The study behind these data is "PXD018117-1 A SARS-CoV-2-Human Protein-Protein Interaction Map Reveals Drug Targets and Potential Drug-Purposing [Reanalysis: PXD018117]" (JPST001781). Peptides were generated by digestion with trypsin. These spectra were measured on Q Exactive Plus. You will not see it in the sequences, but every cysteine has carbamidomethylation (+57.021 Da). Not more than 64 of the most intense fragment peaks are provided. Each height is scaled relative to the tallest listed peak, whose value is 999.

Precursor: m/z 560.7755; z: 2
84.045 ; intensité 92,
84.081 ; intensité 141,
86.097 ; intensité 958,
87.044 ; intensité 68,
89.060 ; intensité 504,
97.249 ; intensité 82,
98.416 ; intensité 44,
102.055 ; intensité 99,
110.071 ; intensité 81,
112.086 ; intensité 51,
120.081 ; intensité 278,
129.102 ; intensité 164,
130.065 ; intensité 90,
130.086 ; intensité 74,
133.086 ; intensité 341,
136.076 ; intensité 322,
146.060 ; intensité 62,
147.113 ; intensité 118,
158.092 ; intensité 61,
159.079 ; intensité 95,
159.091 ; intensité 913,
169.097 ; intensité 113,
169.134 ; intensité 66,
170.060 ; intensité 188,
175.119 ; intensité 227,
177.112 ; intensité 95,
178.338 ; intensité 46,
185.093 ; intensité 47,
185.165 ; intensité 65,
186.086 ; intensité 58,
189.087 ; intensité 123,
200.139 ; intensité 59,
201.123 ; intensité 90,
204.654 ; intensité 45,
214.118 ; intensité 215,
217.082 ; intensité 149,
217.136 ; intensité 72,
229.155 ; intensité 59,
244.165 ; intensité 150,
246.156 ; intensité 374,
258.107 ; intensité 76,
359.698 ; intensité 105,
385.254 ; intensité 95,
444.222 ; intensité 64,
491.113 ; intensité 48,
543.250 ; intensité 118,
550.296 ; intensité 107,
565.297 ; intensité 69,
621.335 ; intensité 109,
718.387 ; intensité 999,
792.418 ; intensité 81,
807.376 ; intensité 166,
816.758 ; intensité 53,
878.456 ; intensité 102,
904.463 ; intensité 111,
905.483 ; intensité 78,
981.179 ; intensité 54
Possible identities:
1) SEWPAVFER: 0.99
PTMs: none | Molecular formula: C52H73N13O15 | Theoretical neutral mass: 1119.5349 Da | Bonds covered: 5 of 8 | Residues whose order the peaks leave open: S1-E2, V6-E8
Peak labels: 718.387 y6; 159.091 immonium W; 120.081 immonium F; 175.119 y1; 217.082 b2; 189.087 a2; 904.463 y7; 621.335 y5; 550.296 y4; 359.698 y6^2; 102.055 immonium E; 84.045 immonium E-H2O; 444.222 y7-NH3^2; 158.092 y1-NH3; 112.086 immonium R-NH3